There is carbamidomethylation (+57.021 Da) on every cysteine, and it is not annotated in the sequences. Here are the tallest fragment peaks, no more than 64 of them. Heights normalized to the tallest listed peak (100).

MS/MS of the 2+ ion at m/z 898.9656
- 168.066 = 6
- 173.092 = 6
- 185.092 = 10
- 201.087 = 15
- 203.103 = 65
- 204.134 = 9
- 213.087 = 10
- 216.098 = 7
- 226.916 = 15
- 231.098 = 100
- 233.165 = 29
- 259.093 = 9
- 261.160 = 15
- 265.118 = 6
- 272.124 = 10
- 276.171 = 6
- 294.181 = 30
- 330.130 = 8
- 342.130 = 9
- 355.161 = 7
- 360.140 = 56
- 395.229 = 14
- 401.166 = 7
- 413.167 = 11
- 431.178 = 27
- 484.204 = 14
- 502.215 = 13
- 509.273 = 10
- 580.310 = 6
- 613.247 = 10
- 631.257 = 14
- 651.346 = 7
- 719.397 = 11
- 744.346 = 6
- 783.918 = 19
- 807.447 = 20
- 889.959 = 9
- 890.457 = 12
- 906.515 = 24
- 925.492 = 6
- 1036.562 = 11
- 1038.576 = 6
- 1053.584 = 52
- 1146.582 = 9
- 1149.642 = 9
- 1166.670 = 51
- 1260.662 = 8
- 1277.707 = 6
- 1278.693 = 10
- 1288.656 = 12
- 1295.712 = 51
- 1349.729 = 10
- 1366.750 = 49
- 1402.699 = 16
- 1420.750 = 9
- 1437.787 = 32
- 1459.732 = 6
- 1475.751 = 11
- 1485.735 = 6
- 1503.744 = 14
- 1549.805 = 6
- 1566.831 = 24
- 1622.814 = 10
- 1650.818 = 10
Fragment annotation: y2 (294.18); y3 (395.23); y4 (509.27); y5 (580.31); y6 (651.35); y7 (807.45); y8 (906.52); y9 (1053.58); y10 (1166.67); y11 (1295.71); y12 (1366.75); y13 (1437.79); y13²⁺ (719.40); y14 (1566.83); y14²⁺ (783.92); b2 (231.10); b3 (360.14); b4 (431.18); b5 (502.22); b6 (631.26); b7 (744.35); b10 (1146.58); b12 (1288.66); b13 (1402.70); b14 (1503.74); b15 (1650.82); y2-H2O (276.17); y9-NH3 (1036.56); y10-NH3 (1149.64); y11-H2O (1277.71); y11-NH3 (1278.69); y12-NH3 (1349.73); y13-NH3 (1420.75); y14-NH3 (1549.81); b2-H2O (213.09); b3-H2O (342.13); b4-H2O (413.17); b5-H2O (484.20); b6-H2O (613.25); b14-H2O (1485.74); a2 (203.10); a12 (1260.66); a14 (1475.75); a15 (1622.81); precursor-H2O²⁺ (889.96); precursor-NH3²⁺ (890.46); internal EA-CO (173.09); internal EA (201.09); internal NT (216.10); internal LF-CO (233.17); internal EE (259.09); internal LF (261.16); internal EAA (272.12); internal EEA (330.13); internal EEAA (401.17)
Putative IDs:
1. TEEAAELFVRAANTFK | 0.99
Mods: none; Calculated monoisotopic mass: 1795.9105 Da; Mass error: +3.4 ppm; Protein: SNAP-type protein (Q25391); Residues: 36-51; Measured neutral mass: 1795.917 Da; Order not shown by the fragments: T1-E2

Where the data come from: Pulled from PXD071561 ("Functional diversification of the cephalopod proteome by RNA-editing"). Sample: Doryteuthis pealeii. The study examines how extensive ADAR-mediated RNA editing in the squid Doryteuthis pealeii diversifies its proteome. Recoded peptides were measured by quantitative proteomics, together with acetylation, ADP-ribosylation and ubiquitin enrichments and matching abundance runs, to assess effects on protein stability, localization, modifications and activity. The enzyme used for digestion was trypsin. The instrument in this experiment was Orbitrap Exploris 480; ions were fragmented by HCD.